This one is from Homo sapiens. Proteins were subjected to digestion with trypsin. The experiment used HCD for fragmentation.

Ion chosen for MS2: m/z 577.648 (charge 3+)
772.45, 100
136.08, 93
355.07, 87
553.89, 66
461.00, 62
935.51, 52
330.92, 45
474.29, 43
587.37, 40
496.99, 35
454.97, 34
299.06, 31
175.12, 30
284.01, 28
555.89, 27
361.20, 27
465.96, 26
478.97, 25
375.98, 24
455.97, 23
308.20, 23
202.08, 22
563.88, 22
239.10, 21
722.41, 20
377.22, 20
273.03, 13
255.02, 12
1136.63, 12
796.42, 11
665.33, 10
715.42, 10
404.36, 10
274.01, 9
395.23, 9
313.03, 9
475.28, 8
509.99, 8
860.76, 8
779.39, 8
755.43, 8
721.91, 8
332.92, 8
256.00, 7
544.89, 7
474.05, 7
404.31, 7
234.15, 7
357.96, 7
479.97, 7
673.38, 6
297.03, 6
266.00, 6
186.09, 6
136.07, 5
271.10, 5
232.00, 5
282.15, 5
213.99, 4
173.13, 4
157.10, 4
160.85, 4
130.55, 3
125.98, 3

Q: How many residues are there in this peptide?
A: 15 residues long.

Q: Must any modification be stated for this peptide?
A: No, there is none to report.

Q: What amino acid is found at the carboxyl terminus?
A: It is arginine (R).

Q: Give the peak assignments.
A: 136.08 (Imm-Y) | 175.12 (y1) | 202.08 (b2) | 271.10 (b3-H2O) | 308.20 (int PPL) | 361.20 (y2) | 395.23 (int SPPL) | 474.29 (y3) | 587.37 (y4) | 665.33 (b7-H2O) | 673.38 (y11(2+)) | 715.42 (y5) | 721.91 (y12(2+)) | 755.43 (y6-NH3) | 772.45 (y6) | 779.39 (b8-NH3) | 796.42 (b8) | 935.51 (y7)

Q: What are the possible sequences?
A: NSSPPLSLYGQLLWR, probability 99%

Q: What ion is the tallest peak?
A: m/z 772.45 is due to y6, that is, the last 6 residues (GQLLWR), charge 1+.

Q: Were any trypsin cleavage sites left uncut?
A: None.

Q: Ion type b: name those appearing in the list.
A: b2 and b8.